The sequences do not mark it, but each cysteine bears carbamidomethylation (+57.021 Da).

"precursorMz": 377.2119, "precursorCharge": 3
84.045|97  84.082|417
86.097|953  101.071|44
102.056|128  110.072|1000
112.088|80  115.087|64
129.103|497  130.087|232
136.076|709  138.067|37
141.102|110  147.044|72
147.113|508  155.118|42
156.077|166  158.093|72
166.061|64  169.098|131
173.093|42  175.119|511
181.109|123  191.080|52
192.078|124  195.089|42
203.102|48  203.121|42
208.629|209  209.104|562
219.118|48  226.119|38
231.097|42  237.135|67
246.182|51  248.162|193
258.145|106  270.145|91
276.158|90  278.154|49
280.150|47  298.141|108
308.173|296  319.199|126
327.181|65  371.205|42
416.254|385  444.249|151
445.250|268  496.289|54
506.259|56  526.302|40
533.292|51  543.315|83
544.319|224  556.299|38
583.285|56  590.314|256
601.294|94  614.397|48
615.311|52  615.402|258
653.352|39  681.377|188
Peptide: GNKAETLPATK
P(correct): 99%
Share of listed intensity explained: 37%; Source protein: Phosphate-binding protein (pstS1, A0ABY3Z5U7); Position in protein: 326-336; Protein's organism: Streptomyces rimosus; Measured neutral mass: 1128.614 Da
Assignments:
84.045|97(imm. E-H2O)  84.082|417(imm. K-NH3)
86.097|953(imm. L/I)  101.071|44(none)
102.056|128(imm. E)  110.072|1000(none)
112.088|80(none)  115.087|64(none)
129.103|497(y1-H2O)  130.087|232(y1-NH3)
136.076|709(none)  138.067|37(none)
141.102|110(none)  147.044|72(none)
147.113|508(y1)  155.118|42(none)
156.077|166(none)  158.093|72(none)
166.061|64(none)  169.098|131(none)
173.093|42(none)  175.119|511(none)
181.109|123(none)  191.080|52(none)
192.078|124(none)  195.089|42(none)
203.102|48(none)  203.121|42(none)
208.629|209(y4 2+)  209.104|562(none)
219.118|48(none)  226.119|38(none)
231.097|42(none)  237.135|67(none)
246.182|51(none)  248.162|193(y2)
258.145|106(none)  270.145|91(internal PAT)
276.158|90(none)  278.154|49(none)
280.150|47(none)  298.141|108(none)
308.173|296(none)  319.199|126(y3)
327.181|65(none)  371.205|42(b4)
416.254|385(y4)  444.249|151(none)
445.250|268(none)  496.289|54(none)
506.259|56(none)  526.302|40(none)
533.292|51(none)  543.315|83(none)
544.319|224(none)  556.299|38(none)
583.285|56(b6-H2O)  590.314|256(none)
601.294|94(b6)  614.397|48(none)
615.311|52(none)  615.402|258(none)
653.352|39(none)  681.377|188(none)

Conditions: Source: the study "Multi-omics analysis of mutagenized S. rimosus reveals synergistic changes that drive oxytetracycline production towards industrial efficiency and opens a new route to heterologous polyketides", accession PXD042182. The sample comes from Streptomyces rimosus subsp. rimosus. Conditions of this sample: material: cells. Proteins were proteolysed with trypsin. Run on Q Exactive HF. Fragments with a clear isotope pattern were recalculated as singly charged ions.